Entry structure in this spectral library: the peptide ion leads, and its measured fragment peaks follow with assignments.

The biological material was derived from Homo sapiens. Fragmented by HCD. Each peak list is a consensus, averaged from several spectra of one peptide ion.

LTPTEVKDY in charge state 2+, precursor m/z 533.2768
120.08 / 0.45
125.11 / 0.13
129.10 / 1.00
130.09 / 0.12
136.07 / 0.41 "imm. Y"
142.12 / 0.32
143.12 / 0.12
147.11 / 0.12
152.11 / 0.23
169.13 / 0.13
171.11 / 0.36 "int(TP-CO)"
175.12 / 0.16
182.08 / 0.21 "y1"
187.14 / 0.78 "a2"
199.11 / 0.24 "int(TP)"
215.14 / 0.31 "b2"
228.17 / 0.25 "int(VK)"
231.10 / 0.14 "int(TE)"
297.11 / 0.10 "y2"
310.14 / 0.27 "int(PTE-H2O)"
328.15 / 0.52 "int(PTE)"
335.67 / 0.23
399.22 / 0.16
425.20 / 0.49 "y3"
426.21 / 0.78 "y7^2"
427.22 / 0.25 "int(PTEV)"
524.27 / 0.30 "y4"
652.33 / 0.13
653.32 / 0.18 "y5"
754.36 / 0.40 "y6"
851.41 / 0.24 "y7"
Match confidence: very high, 99%

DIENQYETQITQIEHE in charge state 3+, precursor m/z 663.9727
120.08 / 0.22
129.06 / 0.05
129.10 / 0.26
136.08 / 0.57 "imm. Y"
147.11 / 0.06
156.08 / 0.06
159.09 / 0.11
173.13 / 0.06
175.12 / 0.08
183.11 / 0.09
197.13 / 0.05
201.12 / 1.00 "a2"
213.09 / 0.04
226.08 / 0.14 "int(EN-H2O)"
229.12 / 0.27 "b2"
230.11 / 0.24 "int(TQ)"
243.11 / 0.11 "int(NQ)"
244.09 / 0.05 "int(EN)"
249.10 / 0.12
267.11 / 0.17 "y2-H2O"
285.12 / 0.48 "y2"
293.11 / 0.05 "int(YE)"
338.18 / 0.23
343.20 / 0.05 "int(TQI)"
354.14 / 0.11 "int(ENQ-H2O)"
372.15 / 0.07 "int(ENQ)"
380.19 / 0.04 "int(IEH)"
396.15 / 0.11 "y3-H2O"
414.16 / 0.11 "y3"
523.26 / 0.04
527.24 / 0.16 "y4"
551.25 / 0.14
600.26 / 0.11 "b5"
636.34 / 0.09
637.29 / 0.05 "y5-H2O"
638.28 / 0.10 "y5-NH3"
655.30 / 0.07 "y5"
756.35 / 0.41 "y6"
869.43 / 0.15 "y7"
1098.54 / 0.07 "y9"
Match confidence: very high, 99%

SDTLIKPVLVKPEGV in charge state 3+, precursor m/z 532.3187
120.08 / 0.10
129.07 / 0.08
129.09 / 0.05
129.10 / 1.00
136.08 / 0.08
157.06 / 0.38
169.13 / 0.19
175.07 / 0.23 "a2"
175.12 / 0.06
186.09 / 0.08
187.07 / 0.06
187.14 / 0.28
197.13 / 0.24
199.11 / 0.09
199.18 / 0.06
201.12 / 0.12
203.07 / 0.30 "b2"
215.14 / 0.26
221.13 / 0.05
227.10 / 0.21
228.17 / 0.06
242.19 / 0.11
244.17 / 0.10
286.10 / 0.12 "b3-H2O"
304.11 / 0.15 "b3"
310.21 / 0.27 "int(PVL)"
312.15 / 0.08
325.22 / 0.08 "int(KPV)"
371.19 / 0.05
383.19 / 0.06 "y4-H2O"
399.19 / 0.09 "b4-H2O"
401.20 / 0.46 "y4"
409.28 / 0.20 "int(PVLV)"
438.31 / 0.09 "int(IKPV)"
469.29 / 0.06 "y9^2"
529.30 / 0.25 "y5"
537.38 / 0.16 "int(PVLVK)"
628.36 / 0.16 "y6"
741.45 / 0.11 "y7"
937.57 / 0.19 "y9"
Match confidence: very high, 99%

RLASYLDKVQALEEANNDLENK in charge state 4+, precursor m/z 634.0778
185.13 / 0.26 "int(LA)"
200.10 / 0.13 "int(QA)"
215.14 / 0.13 "int(LE-CO)"
223.11 / 0.18
226.12 / 0.27
228.13 / 0.18 "int(VQ)"
241.08 / 0.18 "int(EE-H2O)"
243.13 / 0.21 "int(LE)"
244.13 / 0.24 "y2-NH3"
259.09 / 0.20 "int(EE)"
261.16 / 0.70 "y2"
299.17 / 0.12 "int(VQA)"
341.23 / 0.15 "b3"
344.12 / 0.13 "int(NND)"
372.19 / 0.40 "y3-H2O"
390.20 / 0.30 "y3"
428.26 / 0.26 "b4"
503.28 / 0.46 "y4"
514.80 / 0.30 "b9-H2O^2"
523.80 / 0.17 "b9^2"
587.83 / 0.23 "b10^2"
591.33 / 0.60 "b5"
609.35 / 0.20
614.34 / 0.16 "b11-H2O^2"
618.31 / 0.43 "y5"
623.35 / 0.56 "b11^2"
665.89 / 0.21
679.89 / 0.22 "b12^2"
704.41 / 0.59 "b6"
732.35 / 0.45 "y6"
744.42 / 0.23 "b13^2"
808.94 / 0.20 "b14^2"
819.44 / 1.00 "b7"
829.37 / 0.20 "y7-NH3"
836.46 / 0.49
846.39 / 0.54 "y7"
900.40 / 0.14 "y8-NH3"
917.43 / 0.28 "y8"
947.53 / 0.20 "b8"
1018.57 / 0.14
Match confidence: very high, 99%